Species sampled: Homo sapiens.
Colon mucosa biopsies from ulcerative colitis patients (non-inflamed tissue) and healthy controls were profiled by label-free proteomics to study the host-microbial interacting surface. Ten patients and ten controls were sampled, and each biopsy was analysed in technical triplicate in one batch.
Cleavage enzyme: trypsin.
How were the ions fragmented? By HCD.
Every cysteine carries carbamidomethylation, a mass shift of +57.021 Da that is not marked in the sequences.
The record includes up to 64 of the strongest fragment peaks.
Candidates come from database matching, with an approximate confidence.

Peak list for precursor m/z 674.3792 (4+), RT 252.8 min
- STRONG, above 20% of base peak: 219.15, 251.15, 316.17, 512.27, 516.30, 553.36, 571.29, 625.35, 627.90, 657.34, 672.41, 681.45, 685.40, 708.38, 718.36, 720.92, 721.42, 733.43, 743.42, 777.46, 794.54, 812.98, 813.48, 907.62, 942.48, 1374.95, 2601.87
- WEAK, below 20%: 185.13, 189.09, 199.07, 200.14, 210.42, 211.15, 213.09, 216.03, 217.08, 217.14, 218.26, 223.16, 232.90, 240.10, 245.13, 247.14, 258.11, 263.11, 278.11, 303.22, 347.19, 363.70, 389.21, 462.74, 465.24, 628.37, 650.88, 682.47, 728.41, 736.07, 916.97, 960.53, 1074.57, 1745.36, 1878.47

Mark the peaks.
y2 +KR = 303.22 | y4 +HL = 553.36 | y5 +K = 681.45 | y6 +I = 794.54 | y7 +L = 907.62 | y10++ +FAE = 627.90 | y11++ +D = 685.40 | y12++ +A = 720.92 | y13++ +L = 777.46 | y14++ +A = 812.98 | y19+++ = 728.41 | b2 +HL = 251.15 | b4 +NF = 512.27 | b5 +L = 625.35 | b6++ +T = 363.70 | b8 +SE = 942.48 | b10++ +QA = 571.29 | y3-NH3++ = 200.14 | b3-H2O = 347.19 | b6-H2O = 708.38 | b8-H2O++ = 462.74 | a2 = 223.16 | internal AL = 185.13 | internal TS = 189.09 | internal SE-H2O = 199.07 | internal SE = 217.08 | internal EQ-H2O = 240.10 | internal EQ = 258.11 | internal DF = 263.11 | y12++ isotope = 721.42 | y14++ isotope = 813.48

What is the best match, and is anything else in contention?
HLNFLTSEQALADFAELIKHLKR (confidence 99%)

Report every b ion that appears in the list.
b2, b4, b5, b6, b8 and b10.

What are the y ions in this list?
y2, y4, y5, y6, y7, y10, y11, y12, y13, y14 and y19.

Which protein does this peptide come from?
Lysosomal Pro-X carboxypeptidase (PRCP, P42785), residues 141 to 163.

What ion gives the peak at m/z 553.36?
The ion y4 accounts for m/z 553.36: the last 4 residues (HLKR), charge 1+.